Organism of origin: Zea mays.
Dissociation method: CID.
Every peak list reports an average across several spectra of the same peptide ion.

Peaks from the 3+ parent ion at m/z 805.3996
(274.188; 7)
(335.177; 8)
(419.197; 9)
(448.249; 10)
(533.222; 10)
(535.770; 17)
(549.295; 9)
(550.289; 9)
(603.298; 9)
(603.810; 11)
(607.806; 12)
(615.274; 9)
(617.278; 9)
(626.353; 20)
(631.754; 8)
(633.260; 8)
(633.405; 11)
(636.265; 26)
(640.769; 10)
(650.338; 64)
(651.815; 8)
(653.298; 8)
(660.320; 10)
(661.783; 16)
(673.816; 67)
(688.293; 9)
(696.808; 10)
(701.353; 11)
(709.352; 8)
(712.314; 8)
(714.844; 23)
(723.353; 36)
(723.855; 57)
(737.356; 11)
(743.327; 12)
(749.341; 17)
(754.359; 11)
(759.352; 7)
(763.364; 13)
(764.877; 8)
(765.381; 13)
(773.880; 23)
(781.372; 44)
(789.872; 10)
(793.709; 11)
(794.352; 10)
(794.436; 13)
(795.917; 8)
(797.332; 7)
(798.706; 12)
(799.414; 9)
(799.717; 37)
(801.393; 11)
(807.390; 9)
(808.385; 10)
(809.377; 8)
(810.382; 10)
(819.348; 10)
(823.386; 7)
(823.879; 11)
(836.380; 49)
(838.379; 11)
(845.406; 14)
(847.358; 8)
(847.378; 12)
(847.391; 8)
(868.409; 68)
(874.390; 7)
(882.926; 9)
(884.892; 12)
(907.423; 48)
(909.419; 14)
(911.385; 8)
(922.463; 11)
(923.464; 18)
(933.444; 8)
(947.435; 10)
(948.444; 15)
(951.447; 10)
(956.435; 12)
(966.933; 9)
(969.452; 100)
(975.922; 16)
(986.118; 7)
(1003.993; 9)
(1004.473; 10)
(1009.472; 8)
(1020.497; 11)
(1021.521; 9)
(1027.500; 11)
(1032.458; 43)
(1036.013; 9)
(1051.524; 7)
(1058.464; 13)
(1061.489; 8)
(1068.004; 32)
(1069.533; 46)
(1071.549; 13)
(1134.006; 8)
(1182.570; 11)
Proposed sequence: LLLHGVC[+57.0215]EFYNVTSMTTSSVR
Estimated probability: 99%
Could also be: -
Chemical formula: C105H168N28O33S2
Residues whose order the peaks leave open: L1-V6, C7-E8, V20-R21
Peaks accounted for: y9 969.452; y8 868.409; b11 2+ 673.816; y6 650.338; b12 2+ iso1 723.855; b9 1069.533; y7 781.372; precursor-NH3 3+ 799.717; b12 2+ 723.353; b13 2+ 773.880; b12-NH3 2+ 714.844; b13-NH3 2+ 765.381; y7-H2O 763.364; b10-H2O 2+ 607.806; b18 2+ 1027.500; y11 1182.570; b6 633.405; b8 922.463; y4 448.249; b14-H2O 2+ 808.385; y9-H2O 951.447; b15 2+ 882.926; internal VTSM 419.197; y5 549.295; precursor-H2O 3+ 799.414; b13-H2O 2+ 764.877; b16 2+ 933.444; b15-NH3 2+ 874.390; b9-H2O 1051.524; y2 274.188